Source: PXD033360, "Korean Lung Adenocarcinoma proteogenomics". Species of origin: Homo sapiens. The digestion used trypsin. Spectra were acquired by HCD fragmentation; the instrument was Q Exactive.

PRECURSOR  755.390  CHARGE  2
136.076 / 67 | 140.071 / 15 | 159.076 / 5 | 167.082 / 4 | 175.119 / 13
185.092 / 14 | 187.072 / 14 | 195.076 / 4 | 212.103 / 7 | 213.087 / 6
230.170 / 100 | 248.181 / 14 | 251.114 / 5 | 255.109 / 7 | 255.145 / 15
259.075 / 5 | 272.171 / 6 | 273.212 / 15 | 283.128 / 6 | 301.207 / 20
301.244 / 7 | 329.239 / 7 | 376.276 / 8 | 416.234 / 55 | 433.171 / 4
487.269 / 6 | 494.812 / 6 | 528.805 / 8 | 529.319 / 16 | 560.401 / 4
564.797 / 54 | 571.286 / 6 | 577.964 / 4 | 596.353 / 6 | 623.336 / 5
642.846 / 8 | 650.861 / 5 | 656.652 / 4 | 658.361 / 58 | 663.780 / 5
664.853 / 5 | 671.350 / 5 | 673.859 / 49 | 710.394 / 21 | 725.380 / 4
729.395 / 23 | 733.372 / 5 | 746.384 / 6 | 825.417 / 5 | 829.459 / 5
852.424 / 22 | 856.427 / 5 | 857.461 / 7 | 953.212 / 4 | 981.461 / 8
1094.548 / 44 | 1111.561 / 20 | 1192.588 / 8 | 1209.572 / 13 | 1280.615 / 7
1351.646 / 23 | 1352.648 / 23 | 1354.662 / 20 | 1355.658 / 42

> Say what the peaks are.
283.128 -> y2+, 852.424 -> y7+, 981.461 -> y8+, 1094.548 -> y9+, 1209.572 -> y10+, 301.207 -> b1+, 416.234 -> b2+, 529.319 -> b3+, 658.361 -> b4+, 729.395 -> b5+, 857.461 -> b6+, 564.797 -> b8++, 664.853 -> b10++, 1111.561 -> b8-NH3+, 273.212 -> a1+, 829.459 -> a6+, 746.384 -> precursor-H2O++, 136.076 -> imm. Y, 230.170 -> intact tag

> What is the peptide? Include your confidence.
[TMT6plex]-ADLEAQRDVTY 99%

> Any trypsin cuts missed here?
It contains 1, located after R7.

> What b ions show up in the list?
b1, b2, b3, b4, b5, b6, b8 and b10.

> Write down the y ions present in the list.
y2, y7, y8, y9 and y10.

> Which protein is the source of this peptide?
Ras-related protein Rab-14 (RAB14, P61106), residues 126 to 136.